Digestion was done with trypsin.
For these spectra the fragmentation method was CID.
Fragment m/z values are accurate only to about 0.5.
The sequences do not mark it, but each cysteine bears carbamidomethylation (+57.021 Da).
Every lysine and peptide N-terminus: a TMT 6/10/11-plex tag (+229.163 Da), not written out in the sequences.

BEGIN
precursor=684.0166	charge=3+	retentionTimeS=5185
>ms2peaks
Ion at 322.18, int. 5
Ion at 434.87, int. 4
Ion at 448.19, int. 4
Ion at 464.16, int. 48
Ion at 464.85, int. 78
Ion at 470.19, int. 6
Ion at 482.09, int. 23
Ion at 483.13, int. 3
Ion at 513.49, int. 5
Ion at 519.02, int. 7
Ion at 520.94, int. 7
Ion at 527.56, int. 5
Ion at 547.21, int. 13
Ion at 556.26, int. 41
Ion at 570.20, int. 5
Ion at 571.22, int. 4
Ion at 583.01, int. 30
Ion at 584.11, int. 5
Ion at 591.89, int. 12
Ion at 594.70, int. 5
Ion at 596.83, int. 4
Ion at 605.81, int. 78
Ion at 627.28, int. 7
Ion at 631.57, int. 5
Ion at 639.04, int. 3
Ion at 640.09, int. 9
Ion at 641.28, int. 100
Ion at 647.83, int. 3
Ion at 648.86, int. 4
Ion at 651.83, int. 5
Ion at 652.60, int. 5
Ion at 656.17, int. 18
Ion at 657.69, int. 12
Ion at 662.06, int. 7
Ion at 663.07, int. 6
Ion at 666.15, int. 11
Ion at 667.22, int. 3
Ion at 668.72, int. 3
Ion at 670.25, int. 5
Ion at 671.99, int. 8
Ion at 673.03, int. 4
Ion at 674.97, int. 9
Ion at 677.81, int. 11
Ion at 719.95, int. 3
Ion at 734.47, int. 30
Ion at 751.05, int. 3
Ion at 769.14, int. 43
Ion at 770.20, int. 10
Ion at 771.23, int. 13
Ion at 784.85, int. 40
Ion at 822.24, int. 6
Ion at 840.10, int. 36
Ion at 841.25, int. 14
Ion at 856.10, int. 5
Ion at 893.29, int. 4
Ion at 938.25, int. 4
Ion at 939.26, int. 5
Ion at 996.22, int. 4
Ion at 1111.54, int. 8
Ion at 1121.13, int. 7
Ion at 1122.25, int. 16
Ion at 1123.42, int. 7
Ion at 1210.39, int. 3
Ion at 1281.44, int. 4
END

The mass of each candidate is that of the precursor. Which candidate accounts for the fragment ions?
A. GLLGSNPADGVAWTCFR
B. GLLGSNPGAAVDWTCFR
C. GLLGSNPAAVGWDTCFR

GLLGSNPADGVAWTCFR, option A.

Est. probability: 0.99
Peak assignments: b12 2+ = 641.28, b11 2+ = 605.81, y3-H2O = 464.16, y5 = 769.14, y9 2+ or b10 2+ = 556.26, b14 2+ = 784.85, y6 = 840.10, b13 2+ = 734.47, y4 = 583.01, y3 = 482.09, y6 isotope = 841.25, b6 = 771.23, b10-H2O 2+ or y9-H2O 2+ = 547.21, y10 2+ = 591.89, precursor-H2O 3+ = 677.81, y5 isotope = 770.20, y11 2+ = 640.09, y6-H2O = 822.24, y2 = 322.18, y4 isotope = 584.11, b4 = 570.20, b12 = 1281.44, y8 = 996.22, b11 = 1210.39, y3 isotope = 483.13